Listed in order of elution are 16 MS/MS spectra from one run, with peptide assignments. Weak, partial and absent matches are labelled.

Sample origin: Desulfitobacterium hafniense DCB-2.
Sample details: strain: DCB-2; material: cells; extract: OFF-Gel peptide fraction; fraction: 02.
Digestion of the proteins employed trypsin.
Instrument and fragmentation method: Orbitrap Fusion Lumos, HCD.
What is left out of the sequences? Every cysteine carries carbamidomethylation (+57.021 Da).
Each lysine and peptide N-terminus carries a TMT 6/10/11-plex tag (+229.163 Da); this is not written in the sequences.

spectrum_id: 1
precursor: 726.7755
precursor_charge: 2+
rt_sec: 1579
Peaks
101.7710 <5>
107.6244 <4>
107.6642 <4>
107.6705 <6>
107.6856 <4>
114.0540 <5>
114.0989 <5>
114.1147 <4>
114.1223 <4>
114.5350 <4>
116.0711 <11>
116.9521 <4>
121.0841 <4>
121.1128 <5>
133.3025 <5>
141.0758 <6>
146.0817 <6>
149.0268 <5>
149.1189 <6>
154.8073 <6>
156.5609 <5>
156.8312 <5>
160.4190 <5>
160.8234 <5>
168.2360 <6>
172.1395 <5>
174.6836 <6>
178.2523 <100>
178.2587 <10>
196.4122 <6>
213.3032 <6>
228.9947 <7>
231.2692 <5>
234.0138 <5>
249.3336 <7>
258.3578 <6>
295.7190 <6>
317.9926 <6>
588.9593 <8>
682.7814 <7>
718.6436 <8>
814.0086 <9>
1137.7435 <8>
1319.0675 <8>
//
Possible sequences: unassigned

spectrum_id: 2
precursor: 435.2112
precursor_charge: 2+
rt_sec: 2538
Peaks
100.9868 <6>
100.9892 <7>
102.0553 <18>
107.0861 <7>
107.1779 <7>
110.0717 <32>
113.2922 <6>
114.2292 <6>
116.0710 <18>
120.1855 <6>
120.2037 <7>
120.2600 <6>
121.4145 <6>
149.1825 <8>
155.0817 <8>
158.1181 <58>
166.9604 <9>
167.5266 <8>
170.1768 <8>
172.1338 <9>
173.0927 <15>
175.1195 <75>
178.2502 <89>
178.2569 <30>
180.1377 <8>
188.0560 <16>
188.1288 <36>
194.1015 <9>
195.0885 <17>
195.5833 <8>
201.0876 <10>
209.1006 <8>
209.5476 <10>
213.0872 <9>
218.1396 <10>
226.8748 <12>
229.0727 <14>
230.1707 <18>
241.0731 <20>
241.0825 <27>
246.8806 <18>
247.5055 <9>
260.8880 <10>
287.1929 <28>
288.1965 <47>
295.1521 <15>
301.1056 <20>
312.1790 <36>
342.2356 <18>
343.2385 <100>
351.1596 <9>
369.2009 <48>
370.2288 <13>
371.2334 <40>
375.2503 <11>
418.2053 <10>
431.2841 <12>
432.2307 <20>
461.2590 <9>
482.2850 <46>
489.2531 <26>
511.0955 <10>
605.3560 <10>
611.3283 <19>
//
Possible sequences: unassigned

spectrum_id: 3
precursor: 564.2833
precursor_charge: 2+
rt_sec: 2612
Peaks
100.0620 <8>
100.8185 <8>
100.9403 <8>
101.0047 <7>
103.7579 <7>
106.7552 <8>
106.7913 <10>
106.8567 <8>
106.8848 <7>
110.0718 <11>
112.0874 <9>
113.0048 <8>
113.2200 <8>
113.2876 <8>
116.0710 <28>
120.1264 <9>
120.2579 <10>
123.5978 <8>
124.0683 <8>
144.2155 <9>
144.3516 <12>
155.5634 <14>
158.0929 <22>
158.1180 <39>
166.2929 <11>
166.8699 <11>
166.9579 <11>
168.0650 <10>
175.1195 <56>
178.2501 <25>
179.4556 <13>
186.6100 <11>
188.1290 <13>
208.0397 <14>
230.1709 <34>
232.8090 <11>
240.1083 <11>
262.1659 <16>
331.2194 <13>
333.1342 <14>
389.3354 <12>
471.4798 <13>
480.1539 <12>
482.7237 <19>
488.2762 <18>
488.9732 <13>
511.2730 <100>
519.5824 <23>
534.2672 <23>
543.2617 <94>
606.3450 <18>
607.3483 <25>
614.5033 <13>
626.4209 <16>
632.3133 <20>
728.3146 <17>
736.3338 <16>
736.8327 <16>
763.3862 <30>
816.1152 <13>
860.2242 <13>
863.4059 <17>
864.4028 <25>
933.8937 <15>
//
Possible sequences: no reliable match

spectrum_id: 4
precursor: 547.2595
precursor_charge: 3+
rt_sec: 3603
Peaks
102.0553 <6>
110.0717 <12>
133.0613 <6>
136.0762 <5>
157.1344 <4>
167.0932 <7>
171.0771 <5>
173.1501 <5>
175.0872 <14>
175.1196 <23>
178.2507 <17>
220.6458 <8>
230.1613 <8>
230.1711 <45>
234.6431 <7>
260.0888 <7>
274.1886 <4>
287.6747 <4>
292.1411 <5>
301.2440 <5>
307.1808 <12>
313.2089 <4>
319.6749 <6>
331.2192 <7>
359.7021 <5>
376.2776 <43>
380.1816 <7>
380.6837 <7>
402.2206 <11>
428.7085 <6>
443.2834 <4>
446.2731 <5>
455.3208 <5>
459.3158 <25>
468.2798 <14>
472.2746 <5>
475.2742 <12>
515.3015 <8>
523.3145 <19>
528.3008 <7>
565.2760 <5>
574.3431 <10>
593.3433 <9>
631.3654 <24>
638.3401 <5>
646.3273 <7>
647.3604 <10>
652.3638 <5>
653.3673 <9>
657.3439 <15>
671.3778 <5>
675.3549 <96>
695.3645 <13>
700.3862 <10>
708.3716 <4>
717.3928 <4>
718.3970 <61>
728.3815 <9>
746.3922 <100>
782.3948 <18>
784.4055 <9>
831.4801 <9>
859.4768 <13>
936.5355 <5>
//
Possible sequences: {"THM[+15.9949]SDDDFSAIR": "70%"}
Identified fragments: 175.1196 [y1 +R]; 446.2731 [y4 +SAI]; 593.3433 [y5 +F]; 708.3716 [y6 +D]; 331.2192 [b1 +T]; 468.2798 [b2 +H]; 234.6431 [b2++]; 110.0717 [imm. H]; 230.1711 [intact tag]

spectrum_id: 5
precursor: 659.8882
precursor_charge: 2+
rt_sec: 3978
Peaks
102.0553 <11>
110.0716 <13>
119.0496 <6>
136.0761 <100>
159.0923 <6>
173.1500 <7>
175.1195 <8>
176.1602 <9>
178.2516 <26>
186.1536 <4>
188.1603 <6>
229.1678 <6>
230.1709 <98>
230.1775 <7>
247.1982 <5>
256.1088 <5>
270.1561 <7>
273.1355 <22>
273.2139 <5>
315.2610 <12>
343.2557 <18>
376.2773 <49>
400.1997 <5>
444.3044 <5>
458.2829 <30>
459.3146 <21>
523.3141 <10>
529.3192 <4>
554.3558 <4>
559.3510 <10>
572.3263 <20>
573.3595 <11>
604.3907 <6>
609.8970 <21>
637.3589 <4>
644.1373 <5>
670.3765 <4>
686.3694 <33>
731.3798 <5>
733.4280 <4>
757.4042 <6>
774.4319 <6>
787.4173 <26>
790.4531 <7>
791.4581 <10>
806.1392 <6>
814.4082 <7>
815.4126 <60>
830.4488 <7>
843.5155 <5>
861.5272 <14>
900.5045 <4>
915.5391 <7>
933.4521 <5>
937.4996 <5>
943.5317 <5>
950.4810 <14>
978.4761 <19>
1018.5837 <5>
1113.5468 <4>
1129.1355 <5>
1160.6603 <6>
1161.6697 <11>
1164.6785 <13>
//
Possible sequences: unidentified

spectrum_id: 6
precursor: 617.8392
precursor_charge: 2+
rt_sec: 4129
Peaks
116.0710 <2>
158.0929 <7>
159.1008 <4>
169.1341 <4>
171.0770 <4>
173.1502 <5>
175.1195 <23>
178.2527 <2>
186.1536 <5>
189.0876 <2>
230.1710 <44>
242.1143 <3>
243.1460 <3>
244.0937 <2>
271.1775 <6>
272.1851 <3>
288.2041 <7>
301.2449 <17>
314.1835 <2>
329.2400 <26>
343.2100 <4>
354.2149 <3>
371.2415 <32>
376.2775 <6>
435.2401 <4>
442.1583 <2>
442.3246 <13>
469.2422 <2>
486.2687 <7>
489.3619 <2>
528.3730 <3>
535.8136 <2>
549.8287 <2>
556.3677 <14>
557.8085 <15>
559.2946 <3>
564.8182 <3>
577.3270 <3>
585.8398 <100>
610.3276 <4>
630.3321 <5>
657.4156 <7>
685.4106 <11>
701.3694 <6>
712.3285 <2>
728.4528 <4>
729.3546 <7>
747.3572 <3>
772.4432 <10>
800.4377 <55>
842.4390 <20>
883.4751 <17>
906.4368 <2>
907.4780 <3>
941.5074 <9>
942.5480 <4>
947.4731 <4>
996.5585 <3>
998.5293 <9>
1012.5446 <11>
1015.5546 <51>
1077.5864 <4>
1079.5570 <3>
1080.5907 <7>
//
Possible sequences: {"VGM[+15.9949]DELGLR": "25%"}
Identified fragments: 175.1195 [y1 +R]; 288.2041 [y2 +L]; 906.4368 [y8]; 329.2400 [b1 +V]; 947.4731 [b7]; 158.0929 [y1-NH3]; 271.1775 [y2-NH3]; 842.4390 [y8-CH4SO]; 883.4751 [b7-CH4SO]; 996.5585 [b8-CH4SO]; 301.2449 [a1]; 585.8398 [precursor-CH4SO++]; 230.1710 [intact tag]

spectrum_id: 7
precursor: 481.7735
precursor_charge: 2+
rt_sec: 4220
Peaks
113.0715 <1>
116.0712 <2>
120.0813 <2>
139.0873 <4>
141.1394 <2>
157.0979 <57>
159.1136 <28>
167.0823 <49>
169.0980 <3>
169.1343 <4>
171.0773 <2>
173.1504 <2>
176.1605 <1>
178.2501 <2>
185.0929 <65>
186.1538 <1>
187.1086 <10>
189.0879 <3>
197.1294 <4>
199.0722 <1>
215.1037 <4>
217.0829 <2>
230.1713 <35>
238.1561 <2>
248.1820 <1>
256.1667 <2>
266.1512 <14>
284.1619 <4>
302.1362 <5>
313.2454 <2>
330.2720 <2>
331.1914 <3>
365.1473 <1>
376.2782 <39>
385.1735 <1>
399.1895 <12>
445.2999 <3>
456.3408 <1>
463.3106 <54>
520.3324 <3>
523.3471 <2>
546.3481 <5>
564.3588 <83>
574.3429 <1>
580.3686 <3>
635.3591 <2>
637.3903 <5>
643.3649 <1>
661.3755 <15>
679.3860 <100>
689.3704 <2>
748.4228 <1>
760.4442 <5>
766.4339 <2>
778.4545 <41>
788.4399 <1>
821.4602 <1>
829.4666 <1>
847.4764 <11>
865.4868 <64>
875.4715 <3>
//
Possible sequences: not identified

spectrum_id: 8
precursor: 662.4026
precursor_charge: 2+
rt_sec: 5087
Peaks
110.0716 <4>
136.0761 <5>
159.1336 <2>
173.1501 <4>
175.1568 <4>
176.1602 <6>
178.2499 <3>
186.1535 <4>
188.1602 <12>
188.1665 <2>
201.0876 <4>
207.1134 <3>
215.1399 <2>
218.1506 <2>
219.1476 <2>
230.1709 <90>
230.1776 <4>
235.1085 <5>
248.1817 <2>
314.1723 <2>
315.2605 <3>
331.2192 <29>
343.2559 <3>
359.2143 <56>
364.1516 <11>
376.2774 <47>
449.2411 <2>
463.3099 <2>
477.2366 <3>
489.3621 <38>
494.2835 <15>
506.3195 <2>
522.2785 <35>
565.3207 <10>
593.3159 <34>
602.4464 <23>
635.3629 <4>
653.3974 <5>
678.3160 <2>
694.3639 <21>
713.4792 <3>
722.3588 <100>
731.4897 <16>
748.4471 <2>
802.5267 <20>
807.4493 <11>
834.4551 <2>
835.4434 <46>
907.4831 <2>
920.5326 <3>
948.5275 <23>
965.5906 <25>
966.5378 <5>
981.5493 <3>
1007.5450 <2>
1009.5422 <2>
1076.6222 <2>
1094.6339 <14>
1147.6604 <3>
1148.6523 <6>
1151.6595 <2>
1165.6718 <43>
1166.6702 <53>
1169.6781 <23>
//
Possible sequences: {"EYAEILK": "95%"}
Identified fragments: 376.2774 [y1 +K]; 489.3621 [y2 +L]; 602.4464 [y3 +I]; 731.4897 [y4 +E]; 802.5267 [y5 +A]; 965.5906 [y6 +Y]; 359.2143 [b1 +E]; 522.2785 [b2 +Y]; 593.3159 [b3 +A]; 722.3588 [b4 +E]; 835.4434 [b5 +I]; 948.5275 [b6 +L]; 713.4792 [y4-H2O]; 331.2192 [a1]; 494.2835 [a2]; 565.3207 [a3]; 694.3639 [a4]; 807.4493 [a5]; 920.5326 [a6]; 653.3974 [precursor-H2O++]; 201.0876 [AE internal]; 207.1134 [YA-CO internal]; 235.1085 [YA internal]; 314.1723 [AEI internal]; 364.1516 [YAE internal]; 477.2366 [YAEI internal]; 136.0761 [imm. Y]; 230.1709 [intact tag]

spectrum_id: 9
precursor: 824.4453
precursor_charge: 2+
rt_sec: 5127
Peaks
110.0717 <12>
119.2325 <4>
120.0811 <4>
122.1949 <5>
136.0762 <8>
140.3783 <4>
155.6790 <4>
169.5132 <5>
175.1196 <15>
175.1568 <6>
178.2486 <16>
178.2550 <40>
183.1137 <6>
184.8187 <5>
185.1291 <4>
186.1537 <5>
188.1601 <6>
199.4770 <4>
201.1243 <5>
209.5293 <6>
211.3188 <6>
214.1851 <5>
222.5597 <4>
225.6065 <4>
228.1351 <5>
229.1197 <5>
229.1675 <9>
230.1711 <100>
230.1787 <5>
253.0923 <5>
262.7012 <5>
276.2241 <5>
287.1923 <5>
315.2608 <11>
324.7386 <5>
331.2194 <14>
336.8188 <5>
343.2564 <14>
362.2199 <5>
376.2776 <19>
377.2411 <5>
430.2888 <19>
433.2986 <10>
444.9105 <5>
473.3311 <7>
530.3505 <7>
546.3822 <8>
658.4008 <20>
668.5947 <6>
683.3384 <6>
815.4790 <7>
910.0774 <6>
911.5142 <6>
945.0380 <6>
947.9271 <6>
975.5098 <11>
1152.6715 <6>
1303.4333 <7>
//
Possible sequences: unassigned

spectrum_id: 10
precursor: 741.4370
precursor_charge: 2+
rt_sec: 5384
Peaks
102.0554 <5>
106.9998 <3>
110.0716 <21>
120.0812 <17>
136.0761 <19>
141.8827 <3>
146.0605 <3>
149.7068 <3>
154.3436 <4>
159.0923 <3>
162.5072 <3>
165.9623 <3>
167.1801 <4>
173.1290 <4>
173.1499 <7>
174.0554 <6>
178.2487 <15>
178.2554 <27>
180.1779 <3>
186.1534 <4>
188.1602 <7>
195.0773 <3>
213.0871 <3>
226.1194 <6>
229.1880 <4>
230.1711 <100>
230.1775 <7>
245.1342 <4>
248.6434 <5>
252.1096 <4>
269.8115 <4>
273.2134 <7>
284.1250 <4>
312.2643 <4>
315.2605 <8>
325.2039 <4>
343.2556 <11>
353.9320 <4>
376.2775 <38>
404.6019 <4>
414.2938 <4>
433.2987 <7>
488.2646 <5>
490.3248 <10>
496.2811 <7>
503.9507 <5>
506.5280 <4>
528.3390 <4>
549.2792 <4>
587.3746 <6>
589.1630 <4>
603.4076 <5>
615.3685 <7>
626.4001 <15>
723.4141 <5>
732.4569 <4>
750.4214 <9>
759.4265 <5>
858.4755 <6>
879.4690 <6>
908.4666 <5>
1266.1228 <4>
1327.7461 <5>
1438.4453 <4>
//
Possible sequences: {"LFIESTEGK": "80%"}
Identified fragments: 376.2775 [y1 +K]; 433.2987 [y2 +G]; 750.4214 [y5 +STE]; 879.4690 [y6 +E]; 343.2556 [b1 +L]; 490.3248 [b2 +F]; 603.4076 [b3 +I]; 732.4569 [b4 +E]; 488.2646 [y7-NH3++]; 315.2605 [a1]; 102.0554 [imm. E]; 120.0812 [imm. F]; 230.1711 [intact tag]

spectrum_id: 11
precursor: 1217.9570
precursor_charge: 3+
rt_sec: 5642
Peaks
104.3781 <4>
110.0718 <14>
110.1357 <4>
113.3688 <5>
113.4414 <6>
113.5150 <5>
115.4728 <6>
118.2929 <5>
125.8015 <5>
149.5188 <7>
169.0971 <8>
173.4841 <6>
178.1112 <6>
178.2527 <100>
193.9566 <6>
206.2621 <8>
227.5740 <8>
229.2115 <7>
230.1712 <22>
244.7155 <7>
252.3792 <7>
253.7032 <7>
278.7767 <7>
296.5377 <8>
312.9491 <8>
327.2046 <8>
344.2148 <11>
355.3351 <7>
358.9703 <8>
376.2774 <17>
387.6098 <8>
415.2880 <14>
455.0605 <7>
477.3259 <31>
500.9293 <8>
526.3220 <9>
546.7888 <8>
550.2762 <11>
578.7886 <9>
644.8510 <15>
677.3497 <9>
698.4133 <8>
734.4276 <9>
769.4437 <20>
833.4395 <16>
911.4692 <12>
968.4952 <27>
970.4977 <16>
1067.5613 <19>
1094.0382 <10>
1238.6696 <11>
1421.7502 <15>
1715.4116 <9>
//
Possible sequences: {"NVM[+15.9949]TAAHEGLTVQTEFQQPSGIVGGDFDTK": "90%"}
Identified fragments: 376.2774 [y1 +K]; 477.3259 [y2 +T]; 911.4692 [y6]; 968.4952 [y7 +G]; 1067.5613 [y8 +V]; 1421.7502 [y12]; 344.2148 [b1 +N]; 833.4395 [b6]; 970.4977 [b7 +H]; 550.2762 [b8++ +E]; 578.7886 [b9++ +G]; 526.3220 [b3-CH4SO]; 769.4437 [b6-CH4SO]; 677.3497 [b11-NH3++]; 415.2880 [a2]; 327.2046 [GIVG internal]; 110.0718 [imm. H]; 230.1712 [intact tag]

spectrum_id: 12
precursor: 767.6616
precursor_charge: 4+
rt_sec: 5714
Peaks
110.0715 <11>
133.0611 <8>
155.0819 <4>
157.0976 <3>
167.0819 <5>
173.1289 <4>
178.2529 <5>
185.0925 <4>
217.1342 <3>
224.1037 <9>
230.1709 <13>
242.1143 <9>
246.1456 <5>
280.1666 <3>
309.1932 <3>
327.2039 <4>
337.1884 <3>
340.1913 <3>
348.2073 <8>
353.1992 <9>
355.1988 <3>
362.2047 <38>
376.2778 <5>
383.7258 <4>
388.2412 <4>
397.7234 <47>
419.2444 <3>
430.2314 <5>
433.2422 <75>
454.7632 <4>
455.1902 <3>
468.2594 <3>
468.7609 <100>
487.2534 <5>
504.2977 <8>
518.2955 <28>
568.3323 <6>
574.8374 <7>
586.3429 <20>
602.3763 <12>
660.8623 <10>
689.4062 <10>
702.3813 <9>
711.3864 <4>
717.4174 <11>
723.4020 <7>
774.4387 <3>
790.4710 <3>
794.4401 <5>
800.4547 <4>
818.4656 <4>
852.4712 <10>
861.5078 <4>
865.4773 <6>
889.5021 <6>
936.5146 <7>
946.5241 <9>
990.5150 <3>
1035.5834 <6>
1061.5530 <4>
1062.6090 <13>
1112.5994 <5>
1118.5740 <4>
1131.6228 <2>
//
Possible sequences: unassigned

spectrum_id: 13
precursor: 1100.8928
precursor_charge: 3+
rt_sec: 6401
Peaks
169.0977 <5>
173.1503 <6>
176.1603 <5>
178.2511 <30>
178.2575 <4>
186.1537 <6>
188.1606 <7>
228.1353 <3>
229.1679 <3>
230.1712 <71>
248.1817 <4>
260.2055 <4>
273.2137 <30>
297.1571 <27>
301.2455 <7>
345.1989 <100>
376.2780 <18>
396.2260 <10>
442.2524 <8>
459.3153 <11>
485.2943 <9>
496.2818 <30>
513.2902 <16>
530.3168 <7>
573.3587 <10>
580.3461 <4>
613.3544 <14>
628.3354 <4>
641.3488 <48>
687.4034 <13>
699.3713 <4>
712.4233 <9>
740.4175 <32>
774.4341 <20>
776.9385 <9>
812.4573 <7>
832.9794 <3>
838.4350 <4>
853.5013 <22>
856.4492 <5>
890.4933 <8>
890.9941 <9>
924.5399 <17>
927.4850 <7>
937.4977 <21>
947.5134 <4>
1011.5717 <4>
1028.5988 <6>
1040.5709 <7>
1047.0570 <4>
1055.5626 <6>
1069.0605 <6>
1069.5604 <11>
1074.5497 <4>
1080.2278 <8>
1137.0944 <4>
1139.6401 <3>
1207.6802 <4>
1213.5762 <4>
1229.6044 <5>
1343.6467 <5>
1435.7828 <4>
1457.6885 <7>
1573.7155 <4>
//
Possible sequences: no reliable match

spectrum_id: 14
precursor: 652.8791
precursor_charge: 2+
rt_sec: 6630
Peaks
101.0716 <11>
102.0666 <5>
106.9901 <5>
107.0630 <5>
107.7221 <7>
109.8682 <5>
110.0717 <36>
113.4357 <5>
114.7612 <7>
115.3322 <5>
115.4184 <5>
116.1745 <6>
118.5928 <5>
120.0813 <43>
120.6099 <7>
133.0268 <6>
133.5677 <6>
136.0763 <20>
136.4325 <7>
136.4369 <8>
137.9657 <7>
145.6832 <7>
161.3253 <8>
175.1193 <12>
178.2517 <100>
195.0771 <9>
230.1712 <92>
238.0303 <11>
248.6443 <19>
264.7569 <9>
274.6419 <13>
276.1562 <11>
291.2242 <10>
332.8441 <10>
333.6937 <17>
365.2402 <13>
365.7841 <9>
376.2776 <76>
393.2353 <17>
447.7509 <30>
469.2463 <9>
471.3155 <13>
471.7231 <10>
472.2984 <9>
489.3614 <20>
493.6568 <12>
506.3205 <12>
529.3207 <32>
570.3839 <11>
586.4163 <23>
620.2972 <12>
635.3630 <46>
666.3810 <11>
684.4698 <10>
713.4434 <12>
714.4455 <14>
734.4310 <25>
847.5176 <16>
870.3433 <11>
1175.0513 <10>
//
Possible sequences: unassigned

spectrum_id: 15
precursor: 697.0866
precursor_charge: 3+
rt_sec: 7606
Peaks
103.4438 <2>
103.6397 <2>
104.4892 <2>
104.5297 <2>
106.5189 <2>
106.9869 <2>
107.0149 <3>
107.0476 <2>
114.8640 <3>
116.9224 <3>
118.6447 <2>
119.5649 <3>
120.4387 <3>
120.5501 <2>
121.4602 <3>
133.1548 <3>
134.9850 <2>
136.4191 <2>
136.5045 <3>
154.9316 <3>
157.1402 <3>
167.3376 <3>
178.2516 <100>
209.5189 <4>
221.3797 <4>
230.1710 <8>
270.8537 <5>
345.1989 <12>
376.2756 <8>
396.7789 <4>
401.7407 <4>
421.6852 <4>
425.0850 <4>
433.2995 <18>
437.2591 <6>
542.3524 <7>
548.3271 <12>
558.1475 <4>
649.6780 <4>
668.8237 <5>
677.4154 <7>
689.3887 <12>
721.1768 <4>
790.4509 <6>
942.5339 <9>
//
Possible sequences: {"QAIM[+15.9949]LASLLLEIDGK": "90%"}
Identified fragments: 376.2756 [y1 +K]; 433.2995 [y2 +G]; 548.3271 [y3 +D]; 790.4509 [y5 +EI]; 542.3524 [b3 +QAI]; 689.3887 [b4 +M[+15.9949]]; 942.5339 [b7-H2O]; 230.1710 [intact tag]

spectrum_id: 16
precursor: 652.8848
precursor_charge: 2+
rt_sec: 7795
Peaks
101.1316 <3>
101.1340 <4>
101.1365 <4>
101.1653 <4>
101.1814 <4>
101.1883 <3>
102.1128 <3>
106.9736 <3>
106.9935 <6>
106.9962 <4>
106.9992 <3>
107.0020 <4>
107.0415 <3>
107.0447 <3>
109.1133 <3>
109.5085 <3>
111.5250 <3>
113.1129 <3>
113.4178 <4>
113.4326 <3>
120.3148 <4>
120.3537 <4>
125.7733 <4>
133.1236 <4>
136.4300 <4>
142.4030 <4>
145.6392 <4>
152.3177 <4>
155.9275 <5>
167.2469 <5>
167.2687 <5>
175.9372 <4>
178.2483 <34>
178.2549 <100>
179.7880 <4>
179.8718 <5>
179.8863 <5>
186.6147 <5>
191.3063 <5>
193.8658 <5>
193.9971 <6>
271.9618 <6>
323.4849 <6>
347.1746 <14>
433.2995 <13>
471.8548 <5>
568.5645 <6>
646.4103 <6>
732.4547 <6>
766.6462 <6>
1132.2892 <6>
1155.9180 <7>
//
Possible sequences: no reliable match